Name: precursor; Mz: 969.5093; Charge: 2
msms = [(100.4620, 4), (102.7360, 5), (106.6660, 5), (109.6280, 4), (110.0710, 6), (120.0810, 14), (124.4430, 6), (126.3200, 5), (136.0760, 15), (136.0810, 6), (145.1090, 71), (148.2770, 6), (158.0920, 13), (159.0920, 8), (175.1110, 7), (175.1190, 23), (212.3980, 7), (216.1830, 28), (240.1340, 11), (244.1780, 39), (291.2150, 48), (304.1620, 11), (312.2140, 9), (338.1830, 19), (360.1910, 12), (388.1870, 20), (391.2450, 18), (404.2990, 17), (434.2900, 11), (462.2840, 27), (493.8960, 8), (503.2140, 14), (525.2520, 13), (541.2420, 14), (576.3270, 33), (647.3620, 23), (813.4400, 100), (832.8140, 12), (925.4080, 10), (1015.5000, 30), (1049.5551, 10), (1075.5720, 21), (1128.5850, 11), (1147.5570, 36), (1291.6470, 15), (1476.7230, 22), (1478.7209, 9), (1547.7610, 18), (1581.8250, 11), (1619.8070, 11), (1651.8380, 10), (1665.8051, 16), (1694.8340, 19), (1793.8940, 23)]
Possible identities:
* (itraq4)-VFANAYLSDLGGC(cam)IK(itraq4) plus a sodium ion in place of a proton (+21.982 Da), site not determined - 0.90
Protein's organism: Mus musculus
Precursor neutral mass: 1937.004 Da
Assignments: {"y1": 291.2150, "y2": 404.2990, "y8": 1015.5000, "y9": 1128.5850, "y10": 1291.6470, "y12": 1476.7230, "y13": 1547.7610, "y14": 1694.8340, "b1": 244.1780, "b2": 391.2450, "b3": 462.2840, "b4": 576.3270, "b5": 647.3620, "b9": 1147.5570, "a1": 216.1830, "a3": 434.2900, "imm F": 120.0810, "imm Y": 136.0760, "tag ion": 145.1090}

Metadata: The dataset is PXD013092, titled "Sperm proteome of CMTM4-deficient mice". Taxonomy: Mus musculus. Conditions of this sample: material: sperm; itraq mix: Cmtm4 knockout and wild type. Proteins were subjected to digestion with trypsin. Acquired on Q Exactive.